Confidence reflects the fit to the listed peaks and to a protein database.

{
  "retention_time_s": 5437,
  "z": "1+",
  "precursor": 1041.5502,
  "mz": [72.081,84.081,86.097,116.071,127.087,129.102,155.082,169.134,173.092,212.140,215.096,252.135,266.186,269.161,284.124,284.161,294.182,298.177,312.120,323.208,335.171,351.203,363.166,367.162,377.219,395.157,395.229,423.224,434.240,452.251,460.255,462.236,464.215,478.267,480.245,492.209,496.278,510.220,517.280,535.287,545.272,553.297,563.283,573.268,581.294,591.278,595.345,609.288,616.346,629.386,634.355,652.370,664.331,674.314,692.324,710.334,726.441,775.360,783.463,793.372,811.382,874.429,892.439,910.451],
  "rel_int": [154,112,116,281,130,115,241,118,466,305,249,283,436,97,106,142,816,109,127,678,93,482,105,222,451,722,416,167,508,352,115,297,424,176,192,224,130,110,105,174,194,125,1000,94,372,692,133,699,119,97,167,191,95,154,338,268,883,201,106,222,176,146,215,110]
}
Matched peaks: y6 at 629.386; y7 at 726.441; y8 at 783.463; b5 at 510.220; b6 at 609.288; b7 at 710.334; b8 at 811.382; b9 at 910.451; b5-H2O at 492.209; b6-H2O at 591.278; b7-H2O at 692.324; b8-H2O at 793.372; b9-H2O at 892.439; a6 at 581.294; int(GPP) at 252.135; int(EGP) at 284.124; int(PPV) at 294.182; int(PVT) at 298.177; int(GPPV) at 351.203; int(PPVT) at 395.229; int(PPVTT) at 496.278; int(PPVTTV) at 595.345; Imm-V at 72.081; Imm-L/I at 86.097
Peptide: EEGPPVTTVL
Probability correct: 0.99
PTMs: none
Elemental formula: C46H76N10O17
Matched intensity: 42%
Observed mass: 1040.543 Da
Residues the ladder does not order: none

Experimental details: In terms of species, the sample is from Homo sapiens. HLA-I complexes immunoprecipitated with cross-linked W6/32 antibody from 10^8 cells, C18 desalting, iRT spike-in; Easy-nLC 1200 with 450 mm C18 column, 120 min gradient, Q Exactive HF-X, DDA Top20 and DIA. No protease was used to prepare these peptides. The technique used to fragment the peptides was HCD.